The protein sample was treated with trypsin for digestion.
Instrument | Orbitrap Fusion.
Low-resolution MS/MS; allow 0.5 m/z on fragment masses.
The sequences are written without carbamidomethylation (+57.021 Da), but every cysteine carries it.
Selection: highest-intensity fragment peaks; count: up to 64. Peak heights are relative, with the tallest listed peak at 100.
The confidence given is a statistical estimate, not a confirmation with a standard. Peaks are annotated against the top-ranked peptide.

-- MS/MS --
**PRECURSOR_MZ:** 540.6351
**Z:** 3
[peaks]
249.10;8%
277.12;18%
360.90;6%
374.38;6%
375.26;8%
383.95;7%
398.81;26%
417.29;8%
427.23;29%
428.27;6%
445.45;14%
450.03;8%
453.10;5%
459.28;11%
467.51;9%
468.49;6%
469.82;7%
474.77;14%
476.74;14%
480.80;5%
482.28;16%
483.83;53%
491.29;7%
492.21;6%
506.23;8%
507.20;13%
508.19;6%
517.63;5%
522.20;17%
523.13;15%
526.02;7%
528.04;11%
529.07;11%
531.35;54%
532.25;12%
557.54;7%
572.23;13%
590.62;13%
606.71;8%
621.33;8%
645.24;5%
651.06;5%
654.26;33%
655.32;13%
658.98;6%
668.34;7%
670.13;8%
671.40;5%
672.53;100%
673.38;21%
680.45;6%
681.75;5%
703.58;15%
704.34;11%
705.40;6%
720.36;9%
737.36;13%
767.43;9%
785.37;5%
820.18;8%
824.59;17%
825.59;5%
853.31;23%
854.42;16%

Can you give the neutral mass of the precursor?
It comes to 1618.883 Da, via (m/z − 1.00728) × 3.

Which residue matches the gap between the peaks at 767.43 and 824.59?
The spacing of 57.16 matches glycine (G), whose residue mass is 57.02.

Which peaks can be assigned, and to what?
507.20 = y4, 654.26 = y5, 767.43 = y6, 824.59 = y7, 476.74 = y8^2, 668.34 = b6, 398.81 = b7^2, 853.31 = b8, 427.23 = b8^2, 483.83 = b9^2, 606.71 = b11^2, 737.36 = b13^2, 277.12 = y2-NH3, 474.77 = b9-H2O^2, 655.32 = y5 M+1, 825.59 = y7 M+1, 854.42 = b8 M+1

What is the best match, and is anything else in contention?
LRPETAQGIFVNFK, 0.99